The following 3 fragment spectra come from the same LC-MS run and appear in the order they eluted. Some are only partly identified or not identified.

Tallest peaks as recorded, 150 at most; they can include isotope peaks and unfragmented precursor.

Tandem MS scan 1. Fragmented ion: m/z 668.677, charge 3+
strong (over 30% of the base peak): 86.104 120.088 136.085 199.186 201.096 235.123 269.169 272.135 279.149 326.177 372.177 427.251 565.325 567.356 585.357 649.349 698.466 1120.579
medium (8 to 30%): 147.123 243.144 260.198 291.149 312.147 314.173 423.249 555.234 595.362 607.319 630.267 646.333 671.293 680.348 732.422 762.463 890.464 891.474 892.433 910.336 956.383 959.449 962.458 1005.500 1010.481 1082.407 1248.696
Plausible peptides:
  ILAEIEDSQNEIEM[Oxidation]LLK: 0.90
Mods: oxidation on M14
Formula: C86H146N20O32S
Monoisotopic mass: 2003.0133 Da
Intensity explained: 19%
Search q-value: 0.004
Identified fragments:
260.198 y2+
649.349 y5+
762.463 y6+
891.474 y7+
1005.500 y8+
427.251 b4+
585.357 y5-CH4SO+
199.186 a2+

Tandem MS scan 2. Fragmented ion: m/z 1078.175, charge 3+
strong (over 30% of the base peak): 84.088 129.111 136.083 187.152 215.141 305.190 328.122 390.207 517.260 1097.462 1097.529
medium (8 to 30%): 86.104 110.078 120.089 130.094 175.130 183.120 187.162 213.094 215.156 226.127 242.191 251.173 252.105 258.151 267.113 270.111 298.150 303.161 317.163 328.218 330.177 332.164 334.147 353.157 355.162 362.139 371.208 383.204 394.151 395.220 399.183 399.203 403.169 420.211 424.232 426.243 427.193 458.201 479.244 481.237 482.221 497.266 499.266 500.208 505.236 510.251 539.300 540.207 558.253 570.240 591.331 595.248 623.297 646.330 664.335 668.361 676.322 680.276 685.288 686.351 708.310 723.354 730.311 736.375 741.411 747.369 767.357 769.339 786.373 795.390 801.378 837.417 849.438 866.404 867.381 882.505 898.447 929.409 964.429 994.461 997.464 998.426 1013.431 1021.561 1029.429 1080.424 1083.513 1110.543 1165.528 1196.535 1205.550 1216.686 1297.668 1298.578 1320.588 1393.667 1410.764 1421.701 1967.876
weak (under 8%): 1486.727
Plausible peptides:
  TLLKPDDVM[Oxidation]DGVASMIHEVGIEAMFPDGTK: 0.55
  TLLKPDDVMDGVASM[Oxidation]IHEVGIEAMFPDGTK: 0.35
Identified fragments for the first candidate:
305.190 y3+
420.211 y4+
517.260 y5+
664.335 y6+
795.390 y7+
866.404 y8+
1165.528 y11+
1393.667 y13+
215.141 b2+
328.218 b3+
882.505 b8+
686.351 b13++
403.169 y4-NH3+
499.266 y5-H2O+
646.330 y6-H2O+
383.204 b7-H2O++
786.373 b15-H2O++
1110.543 b21-H2O++
187.152 a2+

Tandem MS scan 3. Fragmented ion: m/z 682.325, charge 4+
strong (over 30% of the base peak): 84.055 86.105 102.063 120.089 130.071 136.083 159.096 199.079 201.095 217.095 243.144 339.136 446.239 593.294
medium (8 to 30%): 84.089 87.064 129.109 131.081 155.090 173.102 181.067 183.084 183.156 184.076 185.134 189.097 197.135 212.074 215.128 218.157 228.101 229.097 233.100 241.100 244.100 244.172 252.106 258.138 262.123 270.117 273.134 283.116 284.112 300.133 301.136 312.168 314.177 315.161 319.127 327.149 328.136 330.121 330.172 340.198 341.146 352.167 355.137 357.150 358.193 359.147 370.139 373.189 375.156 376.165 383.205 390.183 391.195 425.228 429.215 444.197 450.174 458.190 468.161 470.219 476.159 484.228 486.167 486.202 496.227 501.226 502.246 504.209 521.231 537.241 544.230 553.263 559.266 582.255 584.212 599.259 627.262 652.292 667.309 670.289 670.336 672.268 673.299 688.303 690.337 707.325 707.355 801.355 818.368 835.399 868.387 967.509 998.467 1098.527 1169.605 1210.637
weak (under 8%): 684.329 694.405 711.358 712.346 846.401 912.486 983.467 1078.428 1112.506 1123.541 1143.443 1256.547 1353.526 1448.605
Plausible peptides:
  ESASEIALNWAEAEINYQNFNNAK: 0.90
Mods: none
Formula: C119H176N32O42
Monoisotopic mass: 2725.2620 Da
Intensity explained: 18%
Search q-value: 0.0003
Identified fragments:
218.157 y2+
446.239 y4+
593.294 y5+
707.355 y6+
835.399 y7+
998.467 y8+
1112.506 y9+
375.156 b4+
504.209 b5+
688.303 b7+
315.161 y3-NH3+
429.215 y4-NH3+
690.337 y6-NH3+
818.368 y7-NH3+
199.079 b2-H2O+
270.117 b3-H2O+
357.150 b4-H2O+
486.167 b5-H2O+
599.259 b6-H2O+
670.289 b7-H2O+

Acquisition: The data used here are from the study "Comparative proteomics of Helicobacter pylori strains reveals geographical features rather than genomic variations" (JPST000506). Experimental condition: organism: Helicobacter pylori. The protein sample was treated with trypsin for digestion.